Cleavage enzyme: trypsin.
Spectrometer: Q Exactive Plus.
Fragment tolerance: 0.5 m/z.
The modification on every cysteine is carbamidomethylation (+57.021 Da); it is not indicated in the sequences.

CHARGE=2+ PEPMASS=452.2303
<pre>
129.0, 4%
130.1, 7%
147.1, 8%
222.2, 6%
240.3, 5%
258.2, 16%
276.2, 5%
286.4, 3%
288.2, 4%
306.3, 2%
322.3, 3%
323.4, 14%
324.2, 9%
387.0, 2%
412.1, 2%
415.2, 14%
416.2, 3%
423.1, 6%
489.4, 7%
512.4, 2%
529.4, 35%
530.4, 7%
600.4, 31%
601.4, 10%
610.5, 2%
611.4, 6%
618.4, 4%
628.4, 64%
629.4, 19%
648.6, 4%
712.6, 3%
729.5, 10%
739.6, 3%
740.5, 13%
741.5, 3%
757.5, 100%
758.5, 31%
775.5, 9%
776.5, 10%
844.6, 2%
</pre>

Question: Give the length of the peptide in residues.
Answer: 7 residues long.

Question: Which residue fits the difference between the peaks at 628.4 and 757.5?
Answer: Difference 129.1, in line with glutamate (E) (residue mass 129.0).

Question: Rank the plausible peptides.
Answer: REENVEK - 0.99

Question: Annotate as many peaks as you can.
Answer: b6 757.5 | b5 628.4 | b4 529.4 | b6 M+1 758.5 | a5 or y5-H2O 600.4 | b5 M+1 629.4 | a2 or y2-H2O 258.2 | b3 415.2 | b6-NH3 740.5 | y6-H2O or a6 729.5 | y1 147.1 | b4 M+1 530.4 | y4 489.4 | b5-NH3 611.4 | y2 276.2 | y5 618.4 | b6-NH3 M+1 741.5 | b3 M+1 416.2 | b4-NH3 512.4 | b5-H2O 610.5

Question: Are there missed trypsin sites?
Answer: Missed cleavage count: 1; located after R1.

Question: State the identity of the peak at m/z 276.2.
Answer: That's y2 at m/z 276.2, in other words the last 2 residues (EK), charge 1+.

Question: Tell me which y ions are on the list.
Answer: y1, y2, y4 and y5.